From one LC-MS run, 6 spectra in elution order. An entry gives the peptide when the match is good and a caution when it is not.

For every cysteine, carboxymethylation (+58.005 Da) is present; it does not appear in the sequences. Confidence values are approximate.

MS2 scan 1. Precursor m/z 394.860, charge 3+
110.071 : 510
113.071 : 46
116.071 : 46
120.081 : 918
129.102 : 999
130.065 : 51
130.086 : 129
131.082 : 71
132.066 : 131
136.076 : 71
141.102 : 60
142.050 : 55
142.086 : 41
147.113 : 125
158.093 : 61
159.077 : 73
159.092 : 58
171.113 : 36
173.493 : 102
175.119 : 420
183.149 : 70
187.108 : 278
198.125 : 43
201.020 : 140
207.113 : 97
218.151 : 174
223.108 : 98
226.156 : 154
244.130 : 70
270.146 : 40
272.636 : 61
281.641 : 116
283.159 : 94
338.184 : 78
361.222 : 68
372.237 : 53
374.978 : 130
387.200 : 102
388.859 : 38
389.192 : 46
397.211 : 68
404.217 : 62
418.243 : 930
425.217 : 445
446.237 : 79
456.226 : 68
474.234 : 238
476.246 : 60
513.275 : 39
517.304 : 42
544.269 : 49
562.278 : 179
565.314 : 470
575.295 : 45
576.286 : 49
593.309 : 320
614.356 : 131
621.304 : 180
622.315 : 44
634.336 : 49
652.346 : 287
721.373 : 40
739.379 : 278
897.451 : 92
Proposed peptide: RTESFHSYR, probability 99%
Molecular formula: C51H75N17O16 | Calculated monoisotopic mass: 1181.5578 Da | Measured neutral mass: 1181.558 Da | Residues whose order the peaks leave open: R1-E3
Peak assignments: 110.071 imm H, 120.081 imm F, 136.076 imm Y, 158.093 y1-17, 175.119 y1, 272.636 y4-18^2+, 281.641 y4^2+, 338.184 y2, 387.200 b3, 388.859 precursor-18^3+, 389.192 precursor-17^3+, 425.217 y3, 446.237 a4, 456.226 b4-18, 474.234 b4, 544.269 y4-18, 562.278 y4, 593.309 a5, 621.304 b5

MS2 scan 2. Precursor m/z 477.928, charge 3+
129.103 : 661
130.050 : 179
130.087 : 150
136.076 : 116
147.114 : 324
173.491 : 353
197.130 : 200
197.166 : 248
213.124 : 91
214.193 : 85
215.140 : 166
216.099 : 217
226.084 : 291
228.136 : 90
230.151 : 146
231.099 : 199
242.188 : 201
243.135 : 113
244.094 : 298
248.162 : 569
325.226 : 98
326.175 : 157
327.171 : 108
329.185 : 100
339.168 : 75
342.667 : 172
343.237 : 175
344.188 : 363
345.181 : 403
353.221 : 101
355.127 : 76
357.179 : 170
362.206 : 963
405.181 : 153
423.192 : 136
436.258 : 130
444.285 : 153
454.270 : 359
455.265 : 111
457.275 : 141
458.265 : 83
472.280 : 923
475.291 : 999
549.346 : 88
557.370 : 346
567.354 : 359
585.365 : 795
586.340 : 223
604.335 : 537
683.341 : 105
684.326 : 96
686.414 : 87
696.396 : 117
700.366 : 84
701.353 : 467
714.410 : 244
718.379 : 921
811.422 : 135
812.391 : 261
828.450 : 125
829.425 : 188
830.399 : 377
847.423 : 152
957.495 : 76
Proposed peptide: KLTELENELNTK, probability 99%
Molecular formula: C61H106N16O23 | Calculated monoisotopic mass: 1430.7617 Da | Measured neutral mass: 1430.762 Da | Residues whose order the peaks leave open: K1-L2
Peak assignments: 129.103 y1-18, 130.087 y1-17, 147.114 y1, 197.130 internal LT-18, 214.193 a2, 215.140 internal LT, 216.099 internal NT, 226.084 internal EN-18, 228.136 internal LN, 230.151 y2-18, 231.099 internal TE, 242.188 b2, 243.135 internal EL, 244.094 internal EN, 248.162 y2, 325.226 b3-18, 329.185 internal LNT, 339.168 internal LEN-18, 343.237 b3, 345.181 y3-17, 357.179 internal LEN, 362.206 y3, 444.285 a4, 454.270 b4-18, 458.265 y4-17, 472.280 b4, 475.291 y4, 557.370 a5, 567.354 b5-18, 585.365 b5, 604.335 y5, 686.414 a6, 696.396 b6-18, 700.366 y6-18, 701.353 y6-17, 714.410 b6, 718.379 y6, 811.422 b7-17, 828.450 b7, 830.399 y7-17, 847.423 y7, 957.495 b8

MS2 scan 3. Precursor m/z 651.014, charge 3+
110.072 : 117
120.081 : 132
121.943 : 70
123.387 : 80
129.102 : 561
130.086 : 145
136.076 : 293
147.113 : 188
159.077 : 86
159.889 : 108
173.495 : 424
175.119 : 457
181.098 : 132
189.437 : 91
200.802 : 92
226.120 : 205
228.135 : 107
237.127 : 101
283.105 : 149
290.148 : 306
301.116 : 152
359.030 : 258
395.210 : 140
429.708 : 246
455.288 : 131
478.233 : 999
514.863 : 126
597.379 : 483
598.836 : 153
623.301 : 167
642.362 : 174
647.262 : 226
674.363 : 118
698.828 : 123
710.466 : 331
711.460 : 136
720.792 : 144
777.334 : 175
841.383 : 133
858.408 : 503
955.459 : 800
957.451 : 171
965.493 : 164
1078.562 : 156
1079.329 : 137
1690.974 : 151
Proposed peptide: KVQVAALQASPPLDQDDR, probability 90%
Molecular formula: C83H139N25O29 | Calculated monoisotopic mass: 1950.0171 Da | Measured neutral mass: 1950.020 Da | Residues whose order the peaks leave open: K1-A6, Q8-A9, P12-D16
Peak assignments: 159.077 internal AS, 175.119 y1, 228.135 internal VQ, 290.148 y2, 429.708 y7^2+, 455.288 b9^2+, 478.233 y8^2+, 597.379 b6, 710.466 b7, 841.383 y7-17, 858.408 y7, 955.459 y8

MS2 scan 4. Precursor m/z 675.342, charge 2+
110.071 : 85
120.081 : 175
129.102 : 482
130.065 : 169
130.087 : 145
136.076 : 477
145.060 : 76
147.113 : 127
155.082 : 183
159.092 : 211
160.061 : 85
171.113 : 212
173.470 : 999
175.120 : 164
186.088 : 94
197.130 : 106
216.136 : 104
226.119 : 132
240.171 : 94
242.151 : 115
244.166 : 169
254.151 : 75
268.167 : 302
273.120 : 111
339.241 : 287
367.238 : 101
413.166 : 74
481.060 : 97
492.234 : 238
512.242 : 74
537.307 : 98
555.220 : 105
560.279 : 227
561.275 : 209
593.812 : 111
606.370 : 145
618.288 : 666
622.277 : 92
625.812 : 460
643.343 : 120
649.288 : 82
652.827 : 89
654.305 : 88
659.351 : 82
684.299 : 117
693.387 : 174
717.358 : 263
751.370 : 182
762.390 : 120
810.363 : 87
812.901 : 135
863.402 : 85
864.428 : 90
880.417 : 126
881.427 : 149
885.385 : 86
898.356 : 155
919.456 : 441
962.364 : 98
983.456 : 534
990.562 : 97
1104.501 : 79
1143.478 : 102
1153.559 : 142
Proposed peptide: VPGLPM[Oxidation]SDQYVK, probability 99%
Molecular formula: C60H96N14O19S | Calculated monoisotopic mass: 1348.6697 Da | Measured neutral mass: 1348.669 Da | Residues whose order the peaks leave open: P5-D8, Q9-Y10
Peak assignments: 129.102 y1-18, 130.087 y1-17, 136.076 imm Y, 147.113 y1, 197.130 b2, 254.151 b3, 268.167 internal PGL, 339.241 a4, 367.238 b4, 492.234 y8^2+, 537.307 y4, 593.812 y11-64^2+, 625.812 y11^2+, 643.343 precursor-64^2+, 919.456 y8-64, 983.456 y8, 1104.501 b10, 1153.559 y10

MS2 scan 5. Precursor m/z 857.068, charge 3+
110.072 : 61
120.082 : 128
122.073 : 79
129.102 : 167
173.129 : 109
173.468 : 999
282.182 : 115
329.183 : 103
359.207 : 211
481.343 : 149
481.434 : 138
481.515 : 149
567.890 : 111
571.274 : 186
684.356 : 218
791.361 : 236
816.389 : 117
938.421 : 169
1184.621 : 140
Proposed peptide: SSDPALIGLSTSVSDSNFSSEEPSR, probability 60%; else none of these, probability 40%
Measured neutral mass: 2568.182 Da
Peak assignments: 120.082 imm F, 282.182 internal PAL, 359.207 y3, 571.274 b6, 684.356 b7, 791.361 y7, 938.421 y8

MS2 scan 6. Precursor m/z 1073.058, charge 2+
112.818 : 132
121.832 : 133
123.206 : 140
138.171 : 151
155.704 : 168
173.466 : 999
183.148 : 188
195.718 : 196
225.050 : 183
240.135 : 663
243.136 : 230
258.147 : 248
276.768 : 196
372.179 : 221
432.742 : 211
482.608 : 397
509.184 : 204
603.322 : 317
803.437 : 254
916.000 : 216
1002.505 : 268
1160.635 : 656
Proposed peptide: LEELSLEGNPFLTVNDNLK, probability 60%; else none of these, probability 40%
Measured neutral mass: 2144.101 Da
Peak assignments: 243.136 b2, 372.179 b3, 803.437 y7, 1160.635 y10

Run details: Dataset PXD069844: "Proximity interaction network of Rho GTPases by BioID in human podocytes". Organism of origin: Homo sapiens. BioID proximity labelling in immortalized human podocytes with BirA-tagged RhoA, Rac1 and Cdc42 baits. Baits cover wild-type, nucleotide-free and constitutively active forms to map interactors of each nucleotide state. Protease for the digest: trypsin. MS/MS acquired on Orbitrap Fusion.